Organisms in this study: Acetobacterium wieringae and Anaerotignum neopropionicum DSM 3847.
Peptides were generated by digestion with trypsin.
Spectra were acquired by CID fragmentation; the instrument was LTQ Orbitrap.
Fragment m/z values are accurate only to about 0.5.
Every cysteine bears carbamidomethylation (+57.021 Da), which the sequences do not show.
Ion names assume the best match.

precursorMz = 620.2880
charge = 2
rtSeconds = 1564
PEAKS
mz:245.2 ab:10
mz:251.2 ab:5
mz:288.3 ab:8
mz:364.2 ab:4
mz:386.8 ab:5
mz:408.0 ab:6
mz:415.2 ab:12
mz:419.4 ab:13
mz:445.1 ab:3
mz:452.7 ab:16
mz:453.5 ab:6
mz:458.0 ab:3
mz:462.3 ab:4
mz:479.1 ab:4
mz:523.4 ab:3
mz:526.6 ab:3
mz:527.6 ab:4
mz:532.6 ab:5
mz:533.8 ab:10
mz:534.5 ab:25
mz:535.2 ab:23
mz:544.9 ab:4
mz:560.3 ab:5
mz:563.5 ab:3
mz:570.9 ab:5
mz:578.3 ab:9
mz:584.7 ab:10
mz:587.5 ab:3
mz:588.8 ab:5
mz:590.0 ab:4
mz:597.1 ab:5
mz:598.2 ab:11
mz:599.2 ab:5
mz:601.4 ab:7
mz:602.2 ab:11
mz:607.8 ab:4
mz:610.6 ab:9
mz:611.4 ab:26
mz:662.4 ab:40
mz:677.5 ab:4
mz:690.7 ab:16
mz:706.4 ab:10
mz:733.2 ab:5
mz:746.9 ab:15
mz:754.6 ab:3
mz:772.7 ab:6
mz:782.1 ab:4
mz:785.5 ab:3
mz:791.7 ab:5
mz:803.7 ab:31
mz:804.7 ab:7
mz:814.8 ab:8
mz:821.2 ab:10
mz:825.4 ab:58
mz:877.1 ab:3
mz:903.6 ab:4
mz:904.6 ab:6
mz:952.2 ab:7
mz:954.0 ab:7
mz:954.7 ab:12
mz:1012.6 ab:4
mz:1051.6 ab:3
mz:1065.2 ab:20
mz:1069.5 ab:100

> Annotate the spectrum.
y2 288.3
y3 419.4
y4 534.5
y5 662.4
y6 825.4
y8 1069.5
y8^2 535.2
y9^2 584.7
b4 415.2
b5 578.3
b6 706.4
b7 821.2
y8-H2O 1051.6
b5-H2O 560.3
p-H2O^2 611.4

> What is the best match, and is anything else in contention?
AVDEYQDMLR (0.99)